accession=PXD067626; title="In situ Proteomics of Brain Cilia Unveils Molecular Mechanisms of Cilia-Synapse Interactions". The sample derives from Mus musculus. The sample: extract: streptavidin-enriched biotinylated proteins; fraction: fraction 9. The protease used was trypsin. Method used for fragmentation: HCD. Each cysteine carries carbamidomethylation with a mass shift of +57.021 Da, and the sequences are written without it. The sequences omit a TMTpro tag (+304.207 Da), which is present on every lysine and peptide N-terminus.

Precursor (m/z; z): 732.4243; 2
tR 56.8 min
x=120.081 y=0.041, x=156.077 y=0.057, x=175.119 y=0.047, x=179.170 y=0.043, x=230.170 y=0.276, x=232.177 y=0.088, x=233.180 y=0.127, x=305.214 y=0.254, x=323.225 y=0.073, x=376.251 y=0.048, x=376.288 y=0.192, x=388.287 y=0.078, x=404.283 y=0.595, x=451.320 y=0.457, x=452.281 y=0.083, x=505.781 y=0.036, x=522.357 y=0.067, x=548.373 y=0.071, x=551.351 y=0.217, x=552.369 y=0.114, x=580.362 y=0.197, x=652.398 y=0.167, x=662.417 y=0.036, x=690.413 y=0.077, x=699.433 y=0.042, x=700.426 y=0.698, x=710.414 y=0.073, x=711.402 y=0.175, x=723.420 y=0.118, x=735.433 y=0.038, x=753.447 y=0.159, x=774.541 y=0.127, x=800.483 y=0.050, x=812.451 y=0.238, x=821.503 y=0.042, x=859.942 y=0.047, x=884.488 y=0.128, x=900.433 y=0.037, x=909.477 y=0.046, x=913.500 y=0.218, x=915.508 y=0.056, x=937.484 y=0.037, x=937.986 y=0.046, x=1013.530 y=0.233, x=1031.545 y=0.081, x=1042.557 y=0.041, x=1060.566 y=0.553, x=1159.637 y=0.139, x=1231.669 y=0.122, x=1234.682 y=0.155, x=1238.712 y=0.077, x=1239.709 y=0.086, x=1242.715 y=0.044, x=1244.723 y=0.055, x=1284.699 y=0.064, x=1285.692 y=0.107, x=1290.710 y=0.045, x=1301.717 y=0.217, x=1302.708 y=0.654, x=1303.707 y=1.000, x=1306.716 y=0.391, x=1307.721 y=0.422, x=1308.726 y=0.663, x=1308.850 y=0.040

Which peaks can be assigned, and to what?
- y1 +K, 451.320
- y2 +E, 580.362
- y3 +M, 711.402
- y4 +T, 812.451
- y5 +T, 913.500
- y6 +F, 1060.566
- b1 +V, 404.283
- b2 +F, 551.351
- b3 +T, 652.398
- b4 +T, 753.447
- b5 +M, 884.488
- b6 +E, 1013.530
- y6-H2O, 1042.557
- b4-H2O, 735.433
- a1, 376.288
- parent-H2O^2, 723.420
- imm(F), 120.081
- cleaved tag, 305.214

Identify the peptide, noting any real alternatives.
* VFTTMEK: secure, 99%